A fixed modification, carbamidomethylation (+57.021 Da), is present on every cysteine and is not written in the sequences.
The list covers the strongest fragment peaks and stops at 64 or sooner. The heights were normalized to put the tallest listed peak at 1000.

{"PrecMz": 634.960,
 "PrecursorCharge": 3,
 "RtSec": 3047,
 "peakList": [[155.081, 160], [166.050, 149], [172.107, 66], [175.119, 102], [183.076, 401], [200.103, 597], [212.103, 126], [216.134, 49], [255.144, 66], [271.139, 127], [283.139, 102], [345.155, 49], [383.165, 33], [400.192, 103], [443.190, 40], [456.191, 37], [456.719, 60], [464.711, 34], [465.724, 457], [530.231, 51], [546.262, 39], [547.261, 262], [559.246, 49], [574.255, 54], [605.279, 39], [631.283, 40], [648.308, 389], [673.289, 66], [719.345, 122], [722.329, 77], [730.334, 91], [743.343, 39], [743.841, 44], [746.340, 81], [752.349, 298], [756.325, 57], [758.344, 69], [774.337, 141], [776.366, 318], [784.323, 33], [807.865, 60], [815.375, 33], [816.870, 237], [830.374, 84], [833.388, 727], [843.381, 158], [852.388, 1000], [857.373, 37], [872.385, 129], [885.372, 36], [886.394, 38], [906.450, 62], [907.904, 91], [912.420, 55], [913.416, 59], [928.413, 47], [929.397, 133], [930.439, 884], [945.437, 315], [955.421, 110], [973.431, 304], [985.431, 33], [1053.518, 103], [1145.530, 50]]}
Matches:
#1 AQAESRDNTPGGATFN[-17.0265]GAR | moderate, 70%
Measured neutral mass: 1901.858 Da
Fragment annotation:
155.081 → int PG
172.107 → a2
175.119 → y1
183.076 → b2-NH3
200.103 → b2
212.103 → int PGG
271.139 → b3
283.139 → int PGGA
383.165 → y4-NH3
400.192 → y4
456.719 → y10-H2O++
465.724 → y10++
530.231 → y5-NH3
547.261 → y5
631.283 → y6-NH3
648.308 → y6
719.345 → y7
743.343 → b15-H2O++
743.841 → b15-H2O++ iso1
752.349 → b15++
758.344 → b7
776.366 → y8
807.865 → y16-H2O++
815.375 → y9-H2O
816.870 → y16++
833.388 → y9
843.381 → y17-H2O++
852.388 → y17++
872.385 → b8
907.904 → y18-NH3++
913.416 → y10-NH3
930.439 → y10
945.437 → a9
955.421 → b9-H2O
973.431 → b9
1145.530 → y12

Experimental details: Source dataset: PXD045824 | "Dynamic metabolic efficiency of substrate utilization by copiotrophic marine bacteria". The study's record names Alteromonas macleodii and Ruegeria pomeroyi DSS-3. Sample conditions: strain: DSS-3; material: cells; medium: acetate. Digestion: trypsin. Measured on Orbitrap Fusion.